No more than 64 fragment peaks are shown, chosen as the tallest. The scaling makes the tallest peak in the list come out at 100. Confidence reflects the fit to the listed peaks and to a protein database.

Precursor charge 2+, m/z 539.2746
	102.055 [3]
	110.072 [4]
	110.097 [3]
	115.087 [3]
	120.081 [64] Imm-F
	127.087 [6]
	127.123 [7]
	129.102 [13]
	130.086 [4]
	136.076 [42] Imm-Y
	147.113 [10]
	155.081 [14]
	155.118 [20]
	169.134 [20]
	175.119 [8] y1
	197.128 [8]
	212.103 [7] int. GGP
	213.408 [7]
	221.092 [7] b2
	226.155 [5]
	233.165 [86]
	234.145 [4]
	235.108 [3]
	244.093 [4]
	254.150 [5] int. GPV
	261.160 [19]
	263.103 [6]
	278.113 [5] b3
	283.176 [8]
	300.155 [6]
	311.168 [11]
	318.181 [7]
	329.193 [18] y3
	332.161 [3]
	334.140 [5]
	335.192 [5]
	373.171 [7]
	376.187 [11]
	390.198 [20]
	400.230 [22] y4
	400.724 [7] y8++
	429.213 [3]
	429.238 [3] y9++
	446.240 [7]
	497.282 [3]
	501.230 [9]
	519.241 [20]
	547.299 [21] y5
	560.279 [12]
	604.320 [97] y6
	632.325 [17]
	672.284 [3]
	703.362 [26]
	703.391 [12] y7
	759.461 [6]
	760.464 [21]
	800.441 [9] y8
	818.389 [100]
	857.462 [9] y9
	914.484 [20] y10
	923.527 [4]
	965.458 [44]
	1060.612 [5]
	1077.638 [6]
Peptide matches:
#1 YGGPVGFAPGR, probability 90%
Elemental formula: C50H72N14O13 | Calculated monoisotopic mass: 1076.5403 Da | Share of listed intensity explained: 37% | Cleavages seen: 9 of 10 | Source protein: Heterogeneous nuclear ribonucleoprotein 1-like (LOC142166163, A0AC58S6Z6) | Order not fixed by the main ion series: P9-G10

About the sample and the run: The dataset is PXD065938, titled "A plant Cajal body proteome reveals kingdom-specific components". Derived from Nicotiana benthamiana. Sample details: material: leaf; extract: streptavidin-enriched biotinylated proteins; treatment: biotin labelling; method: Q Exactive HF, top7; pooled peak list. Protease used: trypsin. Fragments with a clear isotope pattern were recalculated as singly charged ions.